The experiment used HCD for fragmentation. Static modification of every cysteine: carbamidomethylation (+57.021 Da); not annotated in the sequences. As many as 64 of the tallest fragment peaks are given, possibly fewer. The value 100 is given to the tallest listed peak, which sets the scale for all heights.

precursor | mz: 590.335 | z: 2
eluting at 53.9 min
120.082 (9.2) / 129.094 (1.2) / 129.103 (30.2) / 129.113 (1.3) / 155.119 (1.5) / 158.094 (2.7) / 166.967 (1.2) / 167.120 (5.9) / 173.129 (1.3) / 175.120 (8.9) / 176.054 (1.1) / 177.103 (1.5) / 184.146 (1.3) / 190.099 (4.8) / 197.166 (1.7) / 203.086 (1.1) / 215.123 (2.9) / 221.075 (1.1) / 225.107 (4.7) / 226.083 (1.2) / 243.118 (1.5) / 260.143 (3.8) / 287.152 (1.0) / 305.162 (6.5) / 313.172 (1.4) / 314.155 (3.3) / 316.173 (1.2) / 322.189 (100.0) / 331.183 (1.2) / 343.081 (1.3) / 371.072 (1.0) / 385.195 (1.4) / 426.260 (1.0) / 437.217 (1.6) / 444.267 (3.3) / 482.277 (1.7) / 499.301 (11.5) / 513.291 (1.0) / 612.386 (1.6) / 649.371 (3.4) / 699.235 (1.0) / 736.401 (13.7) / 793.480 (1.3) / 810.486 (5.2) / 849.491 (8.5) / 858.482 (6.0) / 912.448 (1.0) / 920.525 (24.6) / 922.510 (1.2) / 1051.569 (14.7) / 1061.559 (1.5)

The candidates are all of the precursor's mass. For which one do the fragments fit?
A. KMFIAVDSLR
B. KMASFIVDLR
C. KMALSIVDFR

C
Looking at matched b and y ions, we get 4 for A, 6 for B and 12 for C.

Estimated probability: 99%
Identified fragments: y2 = 322.189, y8 = 920.525, y9 = 1051.569, y6 = 736.401, imm(F) = 120.082, y1 = 175.120, y7 = 849.491, y2-NH3 = 305.162, b8 = 858.482, b2 = 260.143, y5 = 649.371, b4 = 444.267, b3-NH3 = 314.155, y1-NH3 = 158.094, y3 = 437.217, b2-NH3 = 243.118, b3-H2O = 313.172, imm(R) = 129.113, b3 = 331.183, internal MAL = 316.173, internal MA = 203.086, b4-H2O = 426.260, b5-H2O = 513.291